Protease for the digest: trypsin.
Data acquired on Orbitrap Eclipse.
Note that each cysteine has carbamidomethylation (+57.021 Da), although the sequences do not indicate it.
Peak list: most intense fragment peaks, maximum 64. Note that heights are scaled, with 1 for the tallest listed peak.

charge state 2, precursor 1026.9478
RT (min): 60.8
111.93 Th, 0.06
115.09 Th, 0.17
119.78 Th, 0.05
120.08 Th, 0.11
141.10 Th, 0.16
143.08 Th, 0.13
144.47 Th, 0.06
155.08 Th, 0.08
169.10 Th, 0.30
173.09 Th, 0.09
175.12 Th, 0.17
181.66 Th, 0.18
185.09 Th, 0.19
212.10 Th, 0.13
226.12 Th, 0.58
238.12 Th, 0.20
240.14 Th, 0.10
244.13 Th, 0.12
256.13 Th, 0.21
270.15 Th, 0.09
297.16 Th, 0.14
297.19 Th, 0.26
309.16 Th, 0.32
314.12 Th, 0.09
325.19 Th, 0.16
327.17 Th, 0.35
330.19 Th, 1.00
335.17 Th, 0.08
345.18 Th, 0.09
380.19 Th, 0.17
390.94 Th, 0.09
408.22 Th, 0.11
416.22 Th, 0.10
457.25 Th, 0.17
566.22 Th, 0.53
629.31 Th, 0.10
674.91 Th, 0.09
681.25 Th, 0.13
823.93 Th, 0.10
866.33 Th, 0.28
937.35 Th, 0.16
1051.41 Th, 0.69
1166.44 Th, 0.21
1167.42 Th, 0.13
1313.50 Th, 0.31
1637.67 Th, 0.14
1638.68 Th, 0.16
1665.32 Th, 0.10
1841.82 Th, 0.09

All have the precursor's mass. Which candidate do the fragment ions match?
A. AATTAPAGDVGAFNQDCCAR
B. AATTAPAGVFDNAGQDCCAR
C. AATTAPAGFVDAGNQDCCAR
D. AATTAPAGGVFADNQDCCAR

AATTAPAGVFDNAGQDCCAR, candidate B. Matched fragment ions of the b and y series: 8 for A, 13 for B, 10 for C and 8 for D.

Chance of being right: 0.99
Ion assignments: 115.09 (a2), 120.08 (Imm-F), 141.10 (internal AP-CO), 143.08 (b2), 155.08 (internal AT-H2O), 169.10 (internal AP), 173.09 (internal AT), 175.12 (y1), 226.12 (b3-H2O), 240.14 (internal APA), 244.13 (b3), 297.16 (internal APAG), 325.19 (internal PAGV), 327.17 (b4-H2O), 345.18 (b4), 416.22 (b5), 566.22 (y4), 681.25 (y5), 866.33 (y7), 937.35 (y8), 1051.41 (y9), 1166.44 (y10), 1313.50 (y11), 1637.67 (y15), 1638.68 (y15 13C)